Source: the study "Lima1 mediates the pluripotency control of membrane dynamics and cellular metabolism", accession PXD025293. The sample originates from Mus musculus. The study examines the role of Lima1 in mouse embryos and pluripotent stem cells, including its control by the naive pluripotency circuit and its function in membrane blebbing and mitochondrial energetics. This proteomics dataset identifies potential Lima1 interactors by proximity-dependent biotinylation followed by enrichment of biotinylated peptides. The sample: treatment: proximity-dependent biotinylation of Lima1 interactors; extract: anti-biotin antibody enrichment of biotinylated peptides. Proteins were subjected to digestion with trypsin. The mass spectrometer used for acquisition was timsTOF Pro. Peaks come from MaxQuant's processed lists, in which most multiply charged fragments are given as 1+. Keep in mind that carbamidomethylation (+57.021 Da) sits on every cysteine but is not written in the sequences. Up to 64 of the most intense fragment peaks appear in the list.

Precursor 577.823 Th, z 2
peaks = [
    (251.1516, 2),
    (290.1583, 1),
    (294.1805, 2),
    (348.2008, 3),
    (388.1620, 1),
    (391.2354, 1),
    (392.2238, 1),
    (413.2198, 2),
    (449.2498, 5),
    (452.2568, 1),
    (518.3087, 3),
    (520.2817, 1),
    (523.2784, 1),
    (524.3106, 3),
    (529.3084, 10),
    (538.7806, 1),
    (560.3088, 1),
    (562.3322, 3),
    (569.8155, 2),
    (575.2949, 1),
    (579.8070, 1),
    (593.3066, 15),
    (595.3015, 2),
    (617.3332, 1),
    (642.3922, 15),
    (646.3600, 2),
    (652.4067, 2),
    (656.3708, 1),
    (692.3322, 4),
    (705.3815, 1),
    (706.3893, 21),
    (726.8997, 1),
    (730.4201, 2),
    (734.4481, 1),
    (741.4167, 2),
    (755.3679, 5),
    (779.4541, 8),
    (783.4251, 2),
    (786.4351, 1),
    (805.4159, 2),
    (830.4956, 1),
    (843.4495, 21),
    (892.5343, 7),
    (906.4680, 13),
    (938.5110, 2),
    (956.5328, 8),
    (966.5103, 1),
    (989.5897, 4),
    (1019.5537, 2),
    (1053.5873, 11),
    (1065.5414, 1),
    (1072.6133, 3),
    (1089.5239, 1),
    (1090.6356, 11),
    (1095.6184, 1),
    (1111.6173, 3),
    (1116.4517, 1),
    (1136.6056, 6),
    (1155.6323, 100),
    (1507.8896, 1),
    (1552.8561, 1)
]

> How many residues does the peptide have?
The peptide is 10 residues long.

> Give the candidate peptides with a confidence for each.
#1 TPLHLSIM[+15.9949]AR [99%]

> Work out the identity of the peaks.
{"y(5)": 593.31, "y(6)": 706.39, "y(7)": 843.45, "y(8)": 956.53, "y(9)": 1053.59, "b(4)": 449.25, "b(5)": 562.33, "y(5)-CH4SO": 529.31, "y(5)-H2O": 575.29, "y(6)-CH4SO": 642.39, "y(7)-CH4SO": 779.45, "y(7)-H2O++": 413.22, "y(8)-CH4SO": 892.53, "y(9)-CH4SO": 989.59, "b(3)-H2O": 294.18, "internal PLH": 348.20}

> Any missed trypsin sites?
None present.

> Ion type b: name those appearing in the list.
b4 and b5.

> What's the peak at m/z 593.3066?
m/z 593.3066: y(5), the last 5 residues (SIMAR), charge 1+.